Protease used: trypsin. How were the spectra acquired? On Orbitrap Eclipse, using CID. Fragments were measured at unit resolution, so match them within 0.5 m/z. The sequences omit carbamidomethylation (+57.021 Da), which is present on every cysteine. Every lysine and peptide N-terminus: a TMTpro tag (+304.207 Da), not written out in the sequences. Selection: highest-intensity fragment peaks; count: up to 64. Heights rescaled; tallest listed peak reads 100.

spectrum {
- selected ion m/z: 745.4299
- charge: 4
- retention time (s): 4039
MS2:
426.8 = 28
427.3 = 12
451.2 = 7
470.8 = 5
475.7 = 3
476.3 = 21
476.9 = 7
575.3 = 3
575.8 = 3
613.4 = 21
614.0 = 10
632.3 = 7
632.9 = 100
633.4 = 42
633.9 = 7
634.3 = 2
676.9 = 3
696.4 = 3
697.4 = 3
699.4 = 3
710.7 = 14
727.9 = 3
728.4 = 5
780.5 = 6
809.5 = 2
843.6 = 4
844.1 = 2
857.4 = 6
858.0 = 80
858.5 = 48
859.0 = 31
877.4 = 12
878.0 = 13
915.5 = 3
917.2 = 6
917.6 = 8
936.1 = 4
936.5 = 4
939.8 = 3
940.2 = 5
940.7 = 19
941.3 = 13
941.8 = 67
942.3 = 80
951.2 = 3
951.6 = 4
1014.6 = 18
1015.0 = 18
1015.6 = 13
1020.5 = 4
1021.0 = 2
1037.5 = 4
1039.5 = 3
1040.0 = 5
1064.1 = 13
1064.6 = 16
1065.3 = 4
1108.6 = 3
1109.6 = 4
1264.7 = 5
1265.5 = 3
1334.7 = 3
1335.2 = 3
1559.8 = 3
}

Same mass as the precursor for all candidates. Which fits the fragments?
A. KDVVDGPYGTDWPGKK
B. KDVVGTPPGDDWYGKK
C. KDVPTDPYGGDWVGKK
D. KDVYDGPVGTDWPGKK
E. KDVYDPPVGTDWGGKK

It's C: KDVPTDPYGGDWVGKK. A count of matched b and y ions gives 13 for A, 12 for B, 21 for C, 13 for D and 11 for E.

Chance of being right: 0.99
Fragment ions: b2++ (426.8); y1 (451.2); b3++ (476.3); y5++ (613.4); b6++ (632.9); y7++ (699.4); y8++ (727.9); y9++ (809.5); y10++ (858.0); b11++ (877.4); y11++ (915.5); y3 (940.7); b3 (951.6); y13++ (1015.0); y14++ (1064.1)